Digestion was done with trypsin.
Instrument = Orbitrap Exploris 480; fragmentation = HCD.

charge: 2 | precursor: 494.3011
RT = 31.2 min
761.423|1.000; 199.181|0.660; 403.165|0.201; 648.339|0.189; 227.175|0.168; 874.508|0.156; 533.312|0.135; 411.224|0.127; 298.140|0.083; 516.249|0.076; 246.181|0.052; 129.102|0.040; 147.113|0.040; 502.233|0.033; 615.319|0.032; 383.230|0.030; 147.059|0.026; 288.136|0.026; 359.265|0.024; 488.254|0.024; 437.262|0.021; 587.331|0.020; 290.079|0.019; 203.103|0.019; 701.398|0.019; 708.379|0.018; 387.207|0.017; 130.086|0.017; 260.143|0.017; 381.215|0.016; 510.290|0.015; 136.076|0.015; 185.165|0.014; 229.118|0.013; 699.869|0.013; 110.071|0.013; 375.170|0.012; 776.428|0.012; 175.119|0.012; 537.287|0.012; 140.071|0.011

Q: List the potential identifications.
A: LILDC(+71.04)IVK
Probability correct: 90%

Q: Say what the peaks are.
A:
| m/z | ion |
|---|---|
| 761.423 | y6 |
| 199.181 | a2 |
| 403.165 | int(LDC(+71.04)) |
| 648.339 | y5 |
| 227.175 | b2 |
| 874.508 | y7 |
| 533.312 | y4 |
| 516.249 | int(ILDC(+71.04)) |
| 246.181 | y2 |
| 129.102 | y1-H2O |
| 147.113 | y1 |
| 502.233 | int(DC(+71.04)IV) |
| 288.136 | int(C(+71.04)I) |
| 359.265 | y3 |
| 290.079 | int(DC(+71.04)) |
| 387.207 | int(C(+71.04)IV) |
| 130.086 | y1-NH3 |
| 260.143 | int(C(+71.04)I-CO) |
| 381.215 | y6 2+ |
| 229.118 | int(LD) |

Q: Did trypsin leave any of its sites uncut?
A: It has none.

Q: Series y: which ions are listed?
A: y1, y2, y3, y4, y5, y6 and y7.

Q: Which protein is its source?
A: Small ribosomal subunit protein uS2 (rpsB, B2UPX6), residues 212 to 219.